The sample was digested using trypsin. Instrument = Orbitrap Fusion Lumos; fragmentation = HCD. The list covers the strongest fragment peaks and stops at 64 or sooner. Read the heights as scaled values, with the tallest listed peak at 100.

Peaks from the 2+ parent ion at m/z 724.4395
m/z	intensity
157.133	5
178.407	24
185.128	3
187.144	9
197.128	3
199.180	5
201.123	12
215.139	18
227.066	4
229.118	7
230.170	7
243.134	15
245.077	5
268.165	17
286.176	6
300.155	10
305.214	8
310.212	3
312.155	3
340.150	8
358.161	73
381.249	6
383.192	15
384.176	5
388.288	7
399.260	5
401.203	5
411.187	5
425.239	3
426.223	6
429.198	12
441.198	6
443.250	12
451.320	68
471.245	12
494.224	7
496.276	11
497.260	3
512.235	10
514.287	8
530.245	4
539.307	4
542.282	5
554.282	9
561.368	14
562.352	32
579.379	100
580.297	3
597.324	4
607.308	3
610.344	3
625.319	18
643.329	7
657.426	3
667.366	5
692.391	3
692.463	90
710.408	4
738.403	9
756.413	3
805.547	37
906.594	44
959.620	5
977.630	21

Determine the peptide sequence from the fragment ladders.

Taking the precursor at m/z 724.4395 with its charge of 2+, we get a neutral mass of 1446.864 Da.

The y series goes from the C-terminus, and its starting value is water plus a proton (19.018):
y1 451.320: +432.302 = K(+304.21)
y2 579.379: +128.059 = Q
y3 692.463: +113.084 = L/I
y4 805.547: +113.084 = L/I
y5 906.594: +101.047 = T
y6 977.630: +71.036 = A
Gap between the last y ion and the whole peptide (MH+): 470.24 = a gap that this step does not resolve

Reading the b ions from the N-terminus, with a proton (1.007) as the start:
b2 243.134: +242.127 = possibly E + L/I
b3 358.161: +115.027 = D
b4 471.245: +113.084 = L/I
b5 542.282: +71.037 = A
b6 643.329: +101.047 = T
b7 756.413: +113.084 = L/I
Remaining mass between the last b ion and MH+ - H2O: 673.45 = a gap that this step does not resolve

The steps fix <gap 242.127>DLATLLQK(+304.21), where a mass stands for residues that they leave open. L = Leu or Ile.

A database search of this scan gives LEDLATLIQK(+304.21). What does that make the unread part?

LE accounts for the 242.127 gap (calc. 242.127).
Peptide mass: 1446.862 Da (calculated).

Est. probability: 0.99
Explained peaks:
| m/z | ion |
|---|---|
| 157.13 | internal LA-CO |
| 185.13 | internal LA |
| 201.12 | internal DL-CO |
| 215.14 | a2 |
| 227.07 | internal ED-H2O |
| 229.12 | internal DL |
| 243.13 | b2 |
| 245.08 | internal ED |
| 268.17 | internal LAT-H2O |
| 286.18 | internal LAT |
| 300.16 | internal DLA |
| 305.21 | intact tag |
| 340.15 | b3-H2O |
| 358.16 | b3 |
| 399.26 | internal LATL |
| 401.20 | internal DLAT |
| 429.20 | internal EDLA |
| 443.25 | a4 |
| 451.32 | y1 |
| 471.25 | b4 |
| 514.29 | a5 |
| 542.28 | b5 |
| 561.37 | y2-H2O |
| 562.35 | y2-NH3 |
| 579.38 | y2 |
| 625.32 | b6-H2O |
| 643.33 | b6 |
| 692.46 | y3 |
| 738.40 | b7-H2O |
| 756.41 | b7 |
| 805.55 | y4 |
| 906.59 | y5 |
| 959.62 | y6-H2O |
| 977.63 | y6 |